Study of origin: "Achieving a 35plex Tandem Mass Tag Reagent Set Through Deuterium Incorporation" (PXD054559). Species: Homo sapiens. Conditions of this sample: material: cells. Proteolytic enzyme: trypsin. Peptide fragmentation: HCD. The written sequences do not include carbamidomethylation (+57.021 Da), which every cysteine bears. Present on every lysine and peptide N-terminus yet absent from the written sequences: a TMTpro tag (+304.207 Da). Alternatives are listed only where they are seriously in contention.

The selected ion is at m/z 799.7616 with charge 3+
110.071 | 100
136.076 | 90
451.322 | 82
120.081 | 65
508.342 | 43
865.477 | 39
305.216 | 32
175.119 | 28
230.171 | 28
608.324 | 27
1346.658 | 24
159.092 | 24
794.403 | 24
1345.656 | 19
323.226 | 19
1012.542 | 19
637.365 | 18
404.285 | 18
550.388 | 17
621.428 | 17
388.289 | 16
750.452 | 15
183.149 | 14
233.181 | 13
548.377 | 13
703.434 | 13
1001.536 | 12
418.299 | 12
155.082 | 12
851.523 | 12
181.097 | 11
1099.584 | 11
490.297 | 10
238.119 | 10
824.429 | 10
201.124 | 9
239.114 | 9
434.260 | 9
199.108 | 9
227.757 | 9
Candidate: GQFLDFSTM(+15.99)QATELGK [confident]
Modified residues: oxidation on M9
Elemental formula: C94[13C]14H171N21[15N]4O33S
Monoisotopic mass: 2396.2543 Da
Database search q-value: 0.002
From protein: Protein PRRC2A (PRRC2A, P48634)
Residues: 1899-1914
Taxon: Homo sapiens
Stretches of unproven order: G1-Q2, T8-A11, T12-E13
What each peak is:
110.071 | 100 unassigned
136.076 | 90 unassigned
451.322 | 82 y1
120.081 | 65 immonium F
508.342 | 43 y2
865.477 | 39 b5
305.216 | 32 tag ion
175.119 | 28 unassigned
230.171 | 28 unassigned
608.324 | 27 unassigned
1346.658 | 24 unassigned
159.092 | 24 unassigned
794.403 | 24 unassigned
1345.656 | 19 unassigned
323.226 | 19 unassigned
1012.542 | 19 b6
637.365 | 18 b3
404.285 | 18 unassigned
550.388 | 17 unassigned
621.428 | 17 y3
388.289 | 16 unassigned
750.452 | 15 b4
183.149 | 14 unassigned
233.181 | 13 unassigned
548.377 | 13 unassigned
703.434 | 13 unassigned
1001.536 | 12 unassigned
418.299 | 12 unassigned
155.082 | 12 unassigned
851.523 | 12 y5
181.097 | 11 unassigned
1099.584 | 11 b7
490.297 | 10 b2
238.119 | 10 unassigned
824.429 | 10 y12 2+
201.124 | 9 unassigned
239.114 | 9 unassigned
434.260 | 9 unassigned
199.108 | 9 unassigned
227.757 | 9 unassigned